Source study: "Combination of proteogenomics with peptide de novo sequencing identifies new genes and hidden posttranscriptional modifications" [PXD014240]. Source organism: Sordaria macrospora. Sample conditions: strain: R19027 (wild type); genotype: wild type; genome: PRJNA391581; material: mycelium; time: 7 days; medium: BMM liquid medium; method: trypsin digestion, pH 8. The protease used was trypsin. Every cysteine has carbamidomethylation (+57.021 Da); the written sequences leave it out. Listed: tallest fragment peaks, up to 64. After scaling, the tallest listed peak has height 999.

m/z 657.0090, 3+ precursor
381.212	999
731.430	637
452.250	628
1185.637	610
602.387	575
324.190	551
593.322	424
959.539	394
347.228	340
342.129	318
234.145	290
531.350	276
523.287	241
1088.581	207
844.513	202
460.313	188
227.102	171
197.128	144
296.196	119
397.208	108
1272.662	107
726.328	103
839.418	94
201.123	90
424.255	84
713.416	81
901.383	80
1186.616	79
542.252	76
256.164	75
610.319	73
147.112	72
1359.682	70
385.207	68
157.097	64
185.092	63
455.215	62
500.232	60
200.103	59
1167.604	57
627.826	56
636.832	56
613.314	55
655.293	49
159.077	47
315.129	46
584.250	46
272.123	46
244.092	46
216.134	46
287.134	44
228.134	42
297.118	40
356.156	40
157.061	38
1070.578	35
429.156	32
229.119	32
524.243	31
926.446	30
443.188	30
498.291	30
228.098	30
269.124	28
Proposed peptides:
#1 [Glu->pyro-Glu]-EIVGAASSSPEDLEAAILSK (likely, 75%)
Precursor neutral mass: 1968.005 Da
Annotation: 147.112 y1 | 157.097 VG internal | 159.077 AS internal | 185.092 SP internal | 197.128 a2 | 200.103 GAA internal | 201.123 LS internal | 216.134 y2-H2O | 227.102 PE internal | 228.134 VGA internal | 229.119 DL internal | 234.145 y2 | 256.164 AAI internal | 272.123 SSP internal | 287.134 GAAS internal | 296.196 a3 | 324.190 b3 | 342.129 PED internal | 347.228 y3 | 381.212 b4 | 385.207 LEAA internal | 424.255 a5 | 452.250 b5 | 455.215 PEDL internal | 460.313 y4 | 523.287 b6 | 531.350 y5 | 593.322 y11++ | 602.387 y6 | 610.319 b7 | 627.826 y12-H2O++ | 636.832 y12++ | 655.293 PEDLEA internal | 713.416 y7-H2O | 731.430 y7 | 844.513 y8 | 959.539 y9 | 1070.578 y10-H2O | 1088.581 y10 | 1185.637 y11 | 1272.662 y12